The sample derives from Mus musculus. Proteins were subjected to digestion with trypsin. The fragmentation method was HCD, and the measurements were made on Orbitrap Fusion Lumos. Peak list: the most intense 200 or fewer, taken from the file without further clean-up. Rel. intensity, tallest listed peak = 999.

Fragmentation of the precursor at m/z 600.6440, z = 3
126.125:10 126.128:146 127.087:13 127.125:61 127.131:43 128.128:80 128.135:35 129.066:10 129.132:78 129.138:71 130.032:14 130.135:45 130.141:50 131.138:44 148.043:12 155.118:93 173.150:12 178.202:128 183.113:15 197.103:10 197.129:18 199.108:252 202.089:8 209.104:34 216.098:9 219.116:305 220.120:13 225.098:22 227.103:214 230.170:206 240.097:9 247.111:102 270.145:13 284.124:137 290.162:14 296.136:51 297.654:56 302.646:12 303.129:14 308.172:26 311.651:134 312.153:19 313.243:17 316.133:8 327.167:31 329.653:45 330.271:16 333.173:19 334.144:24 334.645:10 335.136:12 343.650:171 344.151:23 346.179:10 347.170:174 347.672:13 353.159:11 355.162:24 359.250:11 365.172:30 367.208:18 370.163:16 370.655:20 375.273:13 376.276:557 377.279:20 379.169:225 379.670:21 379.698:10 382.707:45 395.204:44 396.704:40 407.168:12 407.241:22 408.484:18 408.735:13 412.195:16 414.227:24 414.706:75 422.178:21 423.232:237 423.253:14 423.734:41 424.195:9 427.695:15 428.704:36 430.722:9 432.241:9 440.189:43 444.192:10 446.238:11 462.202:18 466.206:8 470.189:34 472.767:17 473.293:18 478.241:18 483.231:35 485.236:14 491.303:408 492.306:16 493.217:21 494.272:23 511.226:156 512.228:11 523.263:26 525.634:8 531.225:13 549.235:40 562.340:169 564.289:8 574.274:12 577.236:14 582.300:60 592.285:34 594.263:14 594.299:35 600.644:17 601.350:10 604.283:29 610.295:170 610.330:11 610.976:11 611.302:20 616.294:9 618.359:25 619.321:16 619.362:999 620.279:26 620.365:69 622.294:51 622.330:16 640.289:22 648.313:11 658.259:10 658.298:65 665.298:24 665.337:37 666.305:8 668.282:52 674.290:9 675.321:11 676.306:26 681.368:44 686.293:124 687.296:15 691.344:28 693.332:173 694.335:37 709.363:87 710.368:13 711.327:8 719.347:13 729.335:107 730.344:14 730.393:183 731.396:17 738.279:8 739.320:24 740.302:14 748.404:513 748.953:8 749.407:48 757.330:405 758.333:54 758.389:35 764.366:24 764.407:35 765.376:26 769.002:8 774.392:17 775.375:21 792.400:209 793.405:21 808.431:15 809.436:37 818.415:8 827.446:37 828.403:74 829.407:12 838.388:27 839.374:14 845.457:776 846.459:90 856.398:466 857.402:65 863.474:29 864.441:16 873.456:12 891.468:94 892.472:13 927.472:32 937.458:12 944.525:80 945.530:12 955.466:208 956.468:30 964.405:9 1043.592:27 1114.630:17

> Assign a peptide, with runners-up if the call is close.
{"M[Oxidation]VSQSHAVVPEGADK[TMT6plex]": "99%"}

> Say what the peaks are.
126.13 -> tag reporter | 126.13 -> tag reporter | 127.13 -> tag reporter | 127.13 -> tag reporter | 128.13 -> tag reporter | 128.14 -> tag reporter | 129.07 -> GA internal | 129.13 -> tag reporter | 129.14 -> tag reporter | 130.14 -> tag reporter | 130.14 -> tag reporter | 131.14 -> tag reporter | 183.11 -> b2-CH4SO | 197.10 -> SH-CO internal | 197.13 -> VP internal | 199.11 -> PE-CO internal | 209.10 -> HA internal | 216.10 -> SQ internal | 219.12 -> a2 | 220.12 -> a2 isotope | 225.10 -> SH internal | 227.10 -> PE internal | 230.17 -> whole tag | 247.11 -> b2 | 270.15 -> b3-CH4SO | 284.12 -> PEG internal | 296.14 -> SHA internal | 303.13 -> SQS internal | 308.17 -> HAV internal | 316.13 -> b3-H2O | 334.14 -> b3 | 335.14 -> b6-NH3++ | 343.65 -> b6++ | 344.15 -> b6++ isotope | 353.16 -> QSH internal | 355.16 -> PEGA internal | 359.25 -> y1-NH3 | 370.16 -> b7-H2O++ | 370.66 -> b7-NH3++ | 376.28 -> y1 | 377.28 -> y1 isotope | 379.17 -> b7++ | 379.67 -> b7++ isotope | 395.20 -> SHAV internal | 407.24 -> HAVV internal | 414.23 -> y6-H2O++ | 423.23 -> y6++ | 423.73 -> y6++ isotope | 424.20 -> QSHA internal | 428.70 -> b8++ | 440.19 -> SQSH internal | 444.19 -> b4-H2O | 462.20 -> b4 | 470.19 -> PEGAD internal | 472.77 -> y7++ | 473.29 -> y2-H2O | 478.24 -> b9++ | 485.24 -> b5-CH4SO | 491.30 -> y2 | 492.31 -> y2 isotope | 531.23 -> b5-H2O | 549.24 -> b5 | 562.34 -> y3 | 600.64 -> parent+++ | 601.35 -> y4-H2O | 619.36 -> y4 | 620.37 -> y4 isotope | 622.29 -> b6-CH4SO | 658.30 -> a6 | 668.28 -> b6-H2O | 686.29 -> b6 | 687.30 -> b6 isotope | 693.33 -> b7-CH4SO | 694.34 -> b7-CH4SO isotope | 729.34 -> a7 | 730.34 -> a7 isotope | 730.39 -> y5-H2O | 731.40 -> y5-H2O isotope | 739.32 -> b7-H2O | 740.30 -> b7-NH3 | 748.40 -> y5 | 749.41 -> y5 isotope | 757.33 -> b7 | 758.33 -> b7 isotope | 792.40 -> b8-CH4SO | 793.41 -> b8-CH4SO isotope | 827.45 -> y6-H2O | 828.40 -> a8 | 829.41 -> a8 isotope | 838.39 -> b8-H2O | 839.37 -> b8-NH3 | 845.46 -> y6 | 846.46 -> y6 isotope | 856.40 -> b8 | 857.40 -> b8 isotope | 891.47 -> b9-CH4SO | 892.47 -> b9-CH4SO isotope | 927.47 -> a9 | 937.46 -> b9-H2O | 944.53 -> y7 | 945.53 -> y7 isotope | 955.47 -> b9 | 956.47 -> b9 isotope | 1043.59 -> y8 | 1114.63 -> y9